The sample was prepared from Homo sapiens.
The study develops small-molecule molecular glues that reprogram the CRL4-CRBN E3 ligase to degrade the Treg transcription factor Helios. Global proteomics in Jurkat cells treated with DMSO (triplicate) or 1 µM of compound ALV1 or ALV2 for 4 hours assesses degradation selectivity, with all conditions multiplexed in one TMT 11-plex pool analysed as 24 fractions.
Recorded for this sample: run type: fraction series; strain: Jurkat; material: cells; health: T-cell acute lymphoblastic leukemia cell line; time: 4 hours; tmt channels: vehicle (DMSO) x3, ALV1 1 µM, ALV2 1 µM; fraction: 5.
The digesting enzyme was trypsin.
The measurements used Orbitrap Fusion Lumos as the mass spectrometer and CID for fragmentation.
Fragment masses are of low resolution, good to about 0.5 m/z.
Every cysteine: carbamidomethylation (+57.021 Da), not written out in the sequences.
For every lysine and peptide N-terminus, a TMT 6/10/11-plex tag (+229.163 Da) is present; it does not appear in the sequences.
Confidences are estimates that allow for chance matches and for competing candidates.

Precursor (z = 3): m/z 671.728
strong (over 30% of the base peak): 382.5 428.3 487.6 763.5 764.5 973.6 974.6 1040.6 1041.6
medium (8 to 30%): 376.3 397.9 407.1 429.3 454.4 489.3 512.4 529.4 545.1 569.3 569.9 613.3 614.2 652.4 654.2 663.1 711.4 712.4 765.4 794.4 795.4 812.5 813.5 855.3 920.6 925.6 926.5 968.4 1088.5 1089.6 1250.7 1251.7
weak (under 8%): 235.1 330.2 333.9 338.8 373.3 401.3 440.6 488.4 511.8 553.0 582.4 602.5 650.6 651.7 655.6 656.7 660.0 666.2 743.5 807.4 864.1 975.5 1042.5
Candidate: VVPGETIDPIPHQLLR
Est. probability: 0.99
Explained intensity: 56% | Protein's organism: Homo sapiens | Precursor neutral mass: 2012.162 Da | Stretches of unproven order: V1-V2, P3-G4, L14-R16
Matched peaks:
333.9  y5(2+)
382.5  y6(2+)
401.3  y3
428.3  b2
429.3  b2 13C
487.6  y8(2+)
511.8  b8-H2O(2+)
529.4  y4
545.1  y9(2+)
569.3  b9(2+)
582.4  b4
652.4  y11(2+)
711.4  b5
712.4  b5 13C
763.5  y6
794.4  b6-H2O
795.4  b6-H2O 13C
812.5  b6
813.5  b6 13C
925.6  b7
973.6  y8
1040.6  b8
1088.5  y9
1250.7  b10